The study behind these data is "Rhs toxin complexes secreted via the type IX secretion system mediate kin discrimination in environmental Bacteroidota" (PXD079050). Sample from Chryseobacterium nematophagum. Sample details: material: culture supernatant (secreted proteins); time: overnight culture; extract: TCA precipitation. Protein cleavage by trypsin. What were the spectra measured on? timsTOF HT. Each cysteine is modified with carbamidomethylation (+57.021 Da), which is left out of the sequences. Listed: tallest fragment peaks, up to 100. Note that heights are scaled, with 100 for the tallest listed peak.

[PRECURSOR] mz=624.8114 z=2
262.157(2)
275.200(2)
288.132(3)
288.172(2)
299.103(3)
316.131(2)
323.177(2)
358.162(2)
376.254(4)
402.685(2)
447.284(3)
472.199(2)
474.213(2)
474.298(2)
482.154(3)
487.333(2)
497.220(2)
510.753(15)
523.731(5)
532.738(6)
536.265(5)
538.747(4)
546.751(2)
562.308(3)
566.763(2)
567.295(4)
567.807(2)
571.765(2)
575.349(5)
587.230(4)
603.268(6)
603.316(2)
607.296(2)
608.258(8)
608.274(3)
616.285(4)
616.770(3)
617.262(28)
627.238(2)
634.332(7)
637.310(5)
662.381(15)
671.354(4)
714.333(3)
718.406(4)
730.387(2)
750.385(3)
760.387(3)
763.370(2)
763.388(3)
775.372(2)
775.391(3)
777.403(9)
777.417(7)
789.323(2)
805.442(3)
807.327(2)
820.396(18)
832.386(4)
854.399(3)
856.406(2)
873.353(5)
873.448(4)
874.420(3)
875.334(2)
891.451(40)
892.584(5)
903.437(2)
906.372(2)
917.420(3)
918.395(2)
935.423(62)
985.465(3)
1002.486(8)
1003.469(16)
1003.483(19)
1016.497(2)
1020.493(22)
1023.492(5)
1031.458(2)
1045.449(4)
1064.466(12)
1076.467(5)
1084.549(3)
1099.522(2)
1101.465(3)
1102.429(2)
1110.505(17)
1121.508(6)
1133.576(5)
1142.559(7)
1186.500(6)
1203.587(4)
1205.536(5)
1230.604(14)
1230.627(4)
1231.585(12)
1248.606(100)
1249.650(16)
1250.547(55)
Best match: DLENDSQATKK [99%]
Calculated monoisotopic mass: 1247.5994 Da | Share of listed intensity explained: 36% | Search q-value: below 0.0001 | Order taken from the database: T9-K11
Marked peaks:
- p, 1248.606
- y8, 891.451
- y9, 1020.493
- y9-NH3, 1003.469
- y6, 662.381
- y9 2+, 510.753
- y9-H2O, 1002.486
- y7, 777.417
- y5, 575.349
- b8, 873.353
- y10, 1133.576
- p-NH3 2+, 616.285
- y8-H2O, 873.448
- b5, 587.230
- y3, 376.254
- y10 2+, 567.295
- y8-NH3, 874.420
- y7-NH3, 760.387
- y4, 447.284
- b3, 358.162
- y6-NH3 2+, 323.177
- b4, 472.199